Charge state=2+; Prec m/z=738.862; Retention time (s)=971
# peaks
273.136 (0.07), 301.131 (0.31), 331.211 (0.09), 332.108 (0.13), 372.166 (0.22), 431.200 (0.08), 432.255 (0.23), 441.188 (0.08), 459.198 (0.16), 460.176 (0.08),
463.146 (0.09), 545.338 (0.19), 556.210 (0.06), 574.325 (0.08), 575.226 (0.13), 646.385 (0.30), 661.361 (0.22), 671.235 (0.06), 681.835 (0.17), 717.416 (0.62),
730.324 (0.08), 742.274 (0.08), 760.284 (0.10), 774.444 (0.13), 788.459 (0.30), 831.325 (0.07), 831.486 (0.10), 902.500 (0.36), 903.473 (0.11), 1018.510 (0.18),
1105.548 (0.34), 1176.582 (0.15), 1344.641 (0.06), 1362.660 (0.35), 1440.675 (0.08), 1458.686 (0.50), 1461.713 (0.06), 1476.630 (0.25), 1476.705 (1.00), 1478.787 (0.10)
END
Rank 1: GGWASDDAATLTGVR
ID confidence: 70%
Runners-up: GGWASDDAATITGVR (20%)
Observed mass: 1475.709 Da
Labelled peaks (top candidate): a3 = 273.136 | b3 = 301.131 | y3 = 331.211 | b4 = 372.166 | a5 = 431.200 | y4 = 432.255 | b5-H2O = 441.188 | b5 = 459.198 | y5 = 545.338 | b6-H2O = 556.210 | y6 = 646.385 | b7-H2O = 671.235 | y13++ = 681.835 | y7 = 717.416 | b8-H2O = 742.274 | b8 = 760.284 | y8 = 788.459 | b9 = 831.325 | y10 = 1018.510 | y11 = 1105.548 | y12 = 1176.582 | y13-H2O = 1344.641 | y13 = 1362.660 | p = 1476.705
Apparently also in the isolation window: SEDMIQISGTVAAR (2+), giving b3 = 332.108 | b4 = 463.146 | y6 = 574.325 | y7 = 661.361 | y8 = 774.444 | y9 = 902.500

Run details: organism=Akkermansia muciniphila ATCC BAA-835. The sample: strain: ATCC BAA-835; treatment: monoculture; medium: BHI base medium; material: cell pellet; time: 24 h. Proteolytic enzyme: trypsin. Spectra from timsTOF Pro.